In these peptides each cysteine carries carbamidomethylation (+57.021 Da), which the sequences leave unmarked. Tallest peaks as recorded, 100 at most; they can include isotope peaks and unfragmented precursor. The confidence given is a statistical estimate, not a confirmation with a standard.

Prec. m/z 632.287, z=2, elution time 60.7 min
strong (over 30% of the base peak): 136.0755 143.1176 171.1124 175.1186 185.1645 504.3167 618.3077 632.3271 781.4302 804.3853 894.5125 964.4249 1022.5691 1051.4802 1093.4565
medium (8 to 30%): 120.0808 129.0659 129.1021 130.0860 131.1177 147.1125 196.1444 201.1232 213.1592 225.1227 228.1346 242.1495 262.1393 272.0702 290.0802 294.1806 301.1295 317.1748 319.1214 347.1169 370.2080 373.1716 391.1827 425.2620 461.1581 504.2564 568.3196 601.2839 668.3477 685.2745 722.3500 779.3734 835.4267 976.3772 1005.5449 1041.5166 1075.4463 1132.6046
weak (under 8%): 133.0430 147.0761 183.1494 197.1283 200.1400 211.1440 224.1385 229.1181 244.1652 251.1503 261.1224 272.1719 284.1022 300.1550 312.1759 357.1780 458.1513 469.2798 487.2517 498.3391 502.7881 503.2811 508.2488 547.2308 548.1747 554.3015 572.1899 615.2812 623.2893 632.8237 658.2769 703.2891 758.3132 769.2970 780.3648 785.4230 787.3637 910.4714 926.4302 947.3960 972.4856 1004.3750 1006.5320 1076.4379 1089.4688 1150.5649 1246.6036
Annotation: 147.11 is y1 +K | 262.14 is y2 +D | 391.18 is y3 +E | 618.31 is y5 +NL | 804.39 is y6 +W | 964.42 is y7 +C | 1093.46 is y8 +E | 547.23 is y8(2+) | 171.11 is b2 +AV | 300.16 is b3 +E | 129.10 is y1-H2O | 130.09 is y1-NH3 | 373.17 is y3-H2O | 601.28 is y5-NH3 | 787.36 is y6-NH3 | 947.40 is y7-NH3 | 1075.45 is y8-H2O | 143.12 is a2 | 357.18 is int. NLE | 461.16 is int. CWN | 133.04 is immonium C(cam)
Possible peptides:
#1 AVECWNLEDK 99%
Mods: only the fixed ones
Intensity explained: 36%
Bonds covered: 7 of 9
Neutral mass: 1262.559 Da
Order not shown by the fragments: A1-V2, N6-L7

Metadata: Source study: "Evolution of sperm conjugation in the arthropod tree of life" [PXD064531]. Sample conditions: organism: Cuerna striata; material: spermatostyles (pooled from several males); extract: SDS-PAGE gel slice, in-gel tryptic digest; fraction: gel slice 3. Cleaved with trypsin. Acquisition instrument: Orbitrap Fusion Lumos.